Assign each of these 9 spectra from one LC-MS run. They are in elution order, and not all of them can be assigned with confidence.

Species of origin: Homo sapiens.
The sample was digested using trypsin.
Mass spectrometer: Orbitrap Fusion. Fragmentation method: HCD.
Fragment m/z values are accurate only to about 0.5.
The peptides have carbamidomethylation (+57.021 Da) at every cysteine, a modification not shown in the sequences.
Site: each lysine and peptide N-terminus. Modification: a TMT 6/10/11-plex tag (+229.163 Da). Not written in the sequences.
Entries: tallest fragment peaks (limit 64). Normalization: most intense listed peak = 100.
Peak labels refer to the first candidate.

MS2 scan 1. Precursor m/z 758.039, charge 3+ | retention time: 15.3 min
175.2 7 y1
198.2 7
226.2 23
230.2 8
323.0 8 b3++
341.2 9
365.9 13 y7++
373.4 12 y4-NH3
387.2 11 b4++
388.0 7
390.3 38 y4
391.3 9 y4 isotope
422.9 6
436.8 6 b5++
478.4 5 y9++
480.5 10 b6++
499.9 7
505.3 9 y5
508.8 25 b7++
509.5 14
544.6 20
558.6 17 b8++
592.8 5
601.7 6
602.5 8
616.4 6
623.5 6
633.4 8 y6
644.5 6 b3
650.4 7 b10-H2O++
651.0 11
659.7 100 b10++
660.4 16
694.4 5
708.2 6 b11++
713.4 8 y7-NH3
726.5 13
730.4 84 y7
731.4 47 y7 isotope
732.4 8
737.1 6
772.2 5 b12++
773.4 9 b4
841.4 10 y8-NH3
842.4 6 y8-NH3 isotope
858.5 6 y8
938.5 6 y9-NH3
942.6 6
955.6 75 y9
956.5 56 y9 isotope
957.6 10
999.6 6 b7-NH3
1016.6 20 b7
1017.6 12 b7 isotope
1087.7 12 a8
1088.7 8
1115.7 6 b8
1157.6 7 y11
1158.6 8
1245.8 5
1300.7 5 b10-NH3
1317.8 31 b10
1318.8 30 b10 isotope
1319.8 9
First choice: REEEVSGVSDPQPQDAGSR, 99%

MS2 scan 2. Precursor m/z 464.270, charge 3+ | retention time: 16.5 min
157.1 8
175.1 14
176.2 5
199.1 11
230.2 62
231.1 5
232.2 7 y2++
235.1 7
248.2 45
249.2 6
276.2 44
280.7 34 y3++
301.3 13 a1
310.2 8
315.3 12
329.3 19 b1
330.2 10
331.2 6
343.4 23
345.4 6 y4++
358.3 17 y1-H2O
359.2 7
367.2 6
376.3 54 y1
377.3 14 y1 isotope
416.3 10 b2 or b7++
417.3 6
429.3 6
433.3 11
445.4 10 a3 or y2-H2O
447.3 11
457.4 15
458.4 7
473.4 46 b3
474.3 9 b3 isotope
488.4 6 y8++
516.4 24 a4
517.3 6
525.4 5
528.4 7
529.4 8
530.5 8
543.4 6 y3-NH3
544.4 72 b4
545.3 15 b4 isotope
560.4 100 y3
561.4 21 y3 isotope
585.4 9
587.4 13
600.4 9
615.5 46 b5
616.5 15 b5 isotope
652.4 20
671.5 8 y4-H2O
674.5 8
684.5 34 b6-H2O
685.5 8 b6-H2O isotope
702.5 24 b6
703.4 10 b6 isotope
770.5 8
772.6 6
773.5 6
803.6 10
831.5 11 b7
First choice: VSGAASEPSK, 99%

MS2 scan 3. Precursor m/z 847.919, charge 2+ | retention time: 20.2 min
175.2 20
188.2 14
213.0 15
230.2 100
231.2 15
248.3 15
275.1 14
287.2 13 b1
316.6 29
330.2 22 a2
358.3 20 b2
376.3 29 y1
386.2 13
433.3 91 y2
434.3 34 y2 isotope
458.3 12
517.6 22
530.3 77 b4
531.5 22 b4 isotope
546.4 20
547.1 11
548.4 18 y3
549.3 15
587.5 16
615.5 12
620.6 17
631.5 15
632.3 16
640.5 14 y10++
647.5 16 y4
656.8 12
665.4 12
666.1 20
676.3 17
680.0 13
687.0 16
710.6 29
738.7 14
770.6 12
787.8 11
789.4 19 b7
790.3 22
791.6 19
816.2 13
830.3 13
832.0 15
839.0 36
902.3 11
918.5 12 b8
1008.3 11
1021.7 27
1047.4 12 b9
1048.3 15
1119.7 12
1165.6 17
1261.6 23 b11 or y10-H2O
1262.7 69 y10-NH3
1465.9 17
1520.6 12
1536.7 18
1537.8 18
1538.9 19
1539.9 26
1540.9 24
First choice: GAGDGSDEEVDGK via the M+1 peak, 90%

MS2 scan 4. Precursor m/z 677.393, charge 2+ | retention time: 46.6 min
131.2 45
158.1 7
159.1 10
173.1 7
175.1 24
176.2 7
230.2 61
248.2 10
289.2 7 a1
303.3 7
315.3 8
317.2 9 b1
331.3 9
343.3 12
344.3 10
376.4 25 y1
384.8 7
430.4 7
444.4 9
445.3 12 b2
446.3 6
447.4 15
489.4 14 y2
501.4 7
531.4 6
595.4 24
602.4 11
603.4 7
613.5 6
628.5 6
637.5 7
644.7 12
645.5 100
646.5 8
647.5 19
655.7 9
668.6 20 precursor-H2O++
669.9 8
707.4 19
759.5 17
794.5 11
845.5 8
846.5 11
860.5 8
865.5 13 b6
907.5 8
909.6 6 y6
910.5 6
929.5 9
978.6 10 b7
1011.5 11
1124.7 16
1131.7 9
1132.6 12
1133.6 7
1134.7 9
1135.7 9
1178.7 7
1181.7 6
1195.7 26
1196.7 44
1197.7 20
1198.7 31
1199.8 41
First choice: SQSAFDLK, 55%

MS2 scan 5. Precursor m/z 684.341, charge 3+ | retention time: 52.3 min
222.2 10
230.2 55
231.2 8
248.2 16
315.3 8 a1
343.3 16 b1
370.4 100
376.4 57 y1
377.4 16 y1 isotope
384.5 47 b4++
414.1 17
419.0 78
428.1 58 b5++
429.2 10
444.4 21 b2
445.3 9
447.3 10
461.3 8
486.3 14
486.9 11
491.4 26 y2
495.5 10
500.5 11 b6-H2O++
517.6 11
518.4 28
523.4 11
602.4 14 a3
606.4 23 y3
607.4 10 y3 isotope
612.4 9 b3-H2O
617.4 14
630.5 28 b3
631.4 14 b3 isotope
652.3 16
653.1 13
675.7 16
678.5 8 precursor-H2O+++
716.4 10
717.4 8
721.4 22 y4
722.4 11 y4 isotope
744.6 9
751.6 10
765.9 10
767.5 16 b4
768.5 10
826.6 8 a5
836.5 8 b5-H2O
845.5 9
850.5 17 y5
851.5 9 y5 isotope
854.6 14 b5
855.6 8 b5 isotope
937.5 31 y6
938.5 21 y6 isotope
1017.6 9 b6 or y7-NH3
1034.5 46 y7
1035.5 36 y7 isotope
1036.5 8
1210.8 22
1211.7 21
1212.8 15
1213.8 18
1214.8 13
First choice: LTWHSYPSEDDDK, 99%

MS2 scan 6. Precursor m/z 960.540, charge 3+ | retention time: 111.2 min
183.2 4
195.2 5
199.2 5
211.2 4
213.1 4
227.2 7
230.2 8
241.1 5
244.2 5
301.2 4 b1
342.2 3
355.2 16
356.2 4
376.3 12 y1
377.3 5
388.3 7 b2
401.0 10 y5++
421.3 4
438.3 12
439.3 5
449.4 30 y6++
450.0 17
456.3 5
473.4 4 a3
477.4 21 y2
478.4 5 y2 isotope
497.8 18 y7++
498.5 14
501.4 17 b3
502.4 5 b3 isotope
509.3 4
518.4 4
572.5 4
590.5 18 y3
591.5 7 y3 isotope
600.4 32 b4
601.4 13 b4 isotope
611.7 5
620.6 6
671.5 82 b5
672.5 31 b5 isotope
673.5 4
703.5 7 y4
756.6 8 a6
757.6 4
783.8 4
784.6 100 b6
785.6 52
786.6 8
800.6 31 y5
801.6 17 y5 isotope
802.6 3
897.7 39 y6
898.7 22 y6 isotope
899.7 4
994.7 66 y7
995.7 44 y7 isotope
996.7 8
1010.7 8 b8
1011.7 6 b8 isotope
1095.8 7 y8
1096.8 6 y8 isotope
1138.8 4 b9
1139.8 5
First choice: ASLVALPEQTASEEETPPPLLTK, 99%

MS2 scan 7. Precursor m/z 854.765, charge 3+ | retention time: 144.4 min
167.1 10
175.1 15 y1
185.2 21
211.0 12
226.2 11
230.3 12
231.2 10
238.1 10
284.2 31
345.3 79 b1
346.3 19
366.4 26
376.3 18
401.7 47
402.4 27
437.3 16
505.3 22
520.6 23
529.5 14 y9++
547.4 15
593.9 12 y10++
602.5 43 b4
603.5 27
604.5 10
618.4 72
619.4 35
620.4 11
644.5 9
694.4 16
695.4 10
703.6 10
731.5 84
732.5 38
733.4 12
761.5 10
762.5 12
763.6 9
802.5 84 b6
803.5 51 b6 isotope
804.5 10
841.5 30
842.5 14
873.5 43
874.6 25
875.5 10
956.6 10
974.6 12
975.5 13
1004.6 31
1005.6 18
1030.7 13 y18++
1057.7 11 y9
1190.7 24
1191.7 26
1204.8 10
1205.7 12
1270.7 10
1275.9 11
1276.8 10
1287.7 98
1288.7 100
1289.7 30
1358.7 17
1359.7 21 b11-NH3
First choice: DGTVTVRYAPSEAGLHEM(ox)DIR, 40%

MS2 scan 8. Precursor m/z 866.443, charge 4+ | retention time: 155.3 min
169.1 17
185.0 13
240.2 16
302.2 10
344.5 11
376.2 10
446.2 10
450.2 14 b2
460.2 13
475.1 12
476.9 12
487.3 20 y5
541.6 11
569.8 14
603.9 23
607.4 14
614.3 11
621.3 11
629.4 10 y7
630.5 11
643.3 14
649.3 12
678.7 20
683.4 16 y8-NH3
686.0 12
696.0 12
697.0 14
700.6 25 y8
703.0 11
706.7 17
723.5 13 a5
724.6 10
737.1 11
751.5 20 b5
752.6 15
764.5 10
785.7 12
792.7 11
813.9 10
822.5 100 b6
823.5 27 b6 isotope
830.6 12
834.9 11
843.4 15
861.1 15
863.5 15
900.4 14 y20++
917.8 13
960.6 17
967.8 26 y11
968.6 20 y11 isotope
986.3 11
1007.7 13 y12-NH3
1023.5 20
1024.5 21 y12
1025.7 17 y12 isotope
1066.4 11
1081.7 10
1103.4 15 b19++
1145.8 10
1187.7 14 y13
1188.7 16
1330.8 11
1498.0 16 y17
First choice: GYPGFAPSYGYQFPGFPAAAYGPVAAAAVAAAR, 90%

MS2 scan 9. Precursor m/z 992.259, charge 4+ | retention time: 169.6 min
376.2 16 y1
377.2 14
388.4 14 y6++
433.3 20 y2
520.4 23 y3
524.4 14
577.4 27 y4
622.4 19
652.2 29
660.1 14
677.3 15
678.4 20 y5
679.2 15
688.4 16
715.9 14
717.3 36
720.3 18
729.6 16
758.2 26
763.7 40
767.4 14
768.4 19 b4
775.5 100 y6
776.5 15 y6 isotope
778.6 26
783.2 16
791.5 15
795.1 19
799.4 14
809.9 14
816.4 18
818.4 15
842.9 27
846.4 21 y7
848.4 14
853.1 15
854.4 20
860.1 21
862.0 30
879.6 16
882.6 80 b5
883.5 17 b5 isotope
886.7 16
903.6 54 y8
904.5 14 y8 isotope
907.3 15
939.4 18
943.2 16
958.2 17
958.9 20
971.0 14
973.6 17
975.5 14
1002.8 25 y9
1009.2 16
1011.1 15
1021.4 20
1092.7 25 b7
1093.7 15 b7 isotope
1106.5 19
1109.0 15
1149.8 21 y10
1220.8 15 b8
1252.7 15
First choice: FPFFNPIQTQVFNTVYNSDDNVFVGAPTGSGK, 90%